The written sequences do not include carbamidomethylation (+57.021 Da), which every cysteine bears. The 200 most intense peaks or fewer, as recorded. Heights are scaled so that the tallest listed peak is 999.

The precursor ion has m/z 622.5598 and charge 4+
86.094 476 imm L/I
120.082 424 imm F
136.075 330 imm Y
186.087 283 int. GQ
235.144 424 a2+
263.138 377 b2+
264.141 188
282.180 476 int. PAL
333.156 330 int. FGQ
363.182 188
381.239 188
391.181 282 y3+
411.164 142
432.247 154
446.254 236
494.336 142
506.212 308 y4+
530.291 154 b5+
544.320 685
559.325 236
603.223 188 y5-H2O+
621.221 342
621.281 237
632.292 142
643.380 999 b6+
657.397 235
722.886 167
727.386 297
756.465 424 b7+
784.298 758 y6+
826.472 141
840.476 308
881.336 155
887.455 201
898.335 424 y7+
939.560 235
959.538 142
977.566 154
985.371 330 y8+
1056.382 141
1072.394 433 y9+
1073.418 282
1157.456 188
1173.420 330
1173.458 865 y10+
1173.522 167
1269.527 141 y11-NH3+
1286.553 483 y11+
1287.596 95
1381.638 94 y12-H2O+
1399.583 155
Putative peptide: VYVPALIFGQLLTSSNYDDDEK [99%]
Molecular formula: C113H171N25O38
Calculated monoisotopic mass: 2486.2217 Da
Mass error: -4.7 ppm
Protein: DNA topoisomerase 2-beta (TOP2B, Q02880)
Taxon: Homo sapiens
Neutral mass: 2486.210 Da

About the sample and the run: This one is from Homo sapiens. The sample: material: induced pluripotent stem cells; strain: 32R1-P32. Enzymatic digestion was performed using trypsin. The instrument in this experiment was TripleTOF 5600.